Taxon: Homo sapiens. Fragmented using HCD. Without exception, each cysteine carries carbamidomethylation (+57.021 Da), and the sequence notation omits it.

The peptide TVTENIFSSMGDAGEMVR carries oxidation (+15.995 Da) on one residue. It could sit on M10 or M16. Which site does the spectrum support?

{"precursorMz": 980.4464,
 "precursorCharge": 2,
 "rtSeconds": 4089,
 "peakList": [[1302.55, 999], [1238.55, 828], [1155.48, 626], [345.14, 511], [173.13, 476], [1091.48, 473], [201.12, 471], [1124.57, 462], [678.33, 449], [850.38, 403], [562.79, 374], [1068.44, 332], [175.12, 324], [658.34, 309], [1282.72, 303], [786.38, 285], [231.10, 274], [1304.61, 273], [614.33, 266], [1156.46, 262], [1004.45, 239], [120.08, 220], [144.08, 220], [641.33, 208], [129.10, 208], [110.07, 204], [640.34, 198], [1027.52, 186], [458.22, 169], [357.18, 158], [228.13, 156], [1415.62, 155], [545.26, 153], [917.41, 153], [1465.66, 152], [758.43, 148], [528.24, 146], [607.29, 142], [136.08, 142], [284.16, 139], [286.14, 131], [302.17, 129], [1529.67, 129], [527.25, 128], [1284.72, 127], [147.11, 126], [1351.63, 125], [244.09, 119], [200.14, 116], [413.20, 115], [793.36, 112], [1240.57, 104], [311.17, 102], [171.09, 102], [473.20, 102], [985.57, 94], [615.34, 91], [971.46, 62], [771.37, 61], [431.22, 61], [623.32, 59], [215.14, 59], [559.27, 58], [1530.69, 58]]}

A fit to y5+ at 607.29, y6+ at 678.33 and y8+ at 850.38 is obtained with M16 and not with M10. It is on M16, making the peptide TVTENIFSSMGDAGEM(+15.99)VR.

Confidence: 0.99
Assignments:
| m/z | ion |
|---|---|
| 1302.55 | y12+ |
| 1238.55 | y12-CH4SO+ |
| 1155.48 | y11+ |
| 345.14 | int. TEN |
| 173.13 | a2+ |
| 1091.48 | y11-CH4SO+ |
| 201.12 | b2+ |
| 678.33 | y6+ |
| 850.38 | y8+ |
| 1068.44 | y10+ |
| 175.12 | y1+ |
| 658.34 | b6+ |
| 786.38 | y8-CH4SO+ |
| 231.10 | int. TE |
| 614.33 | y6-CH4SO+ |
| 1004.45 | y10-CH4SO+ |
| 120.08 | immonium F |
| 458.22 | int. TENI |
| 357.18 | int. ENI |
| 228.13 | int. NI |
| 1415.62 | y13+ |
| 545.26 | b5+ |
| 917.41 | y9-CH4SO+ |
| 528.24 | b5-NH3+ |
| 607.29 | y5+ |
| 284.16 | b3-H2O+ |
| 302.17 | b3+ |
| 1529.67 | y14+ |
| 527.25 | b5-H2O+ |
| 1351.63 | y13-CH4SO+ |
| 244.09 | int. EN |
| 200.14 | int. NI-CO |
| 413.20 | b4-H2O+ |
| 793.36 | y7+ |
| 431.22 | b4+ |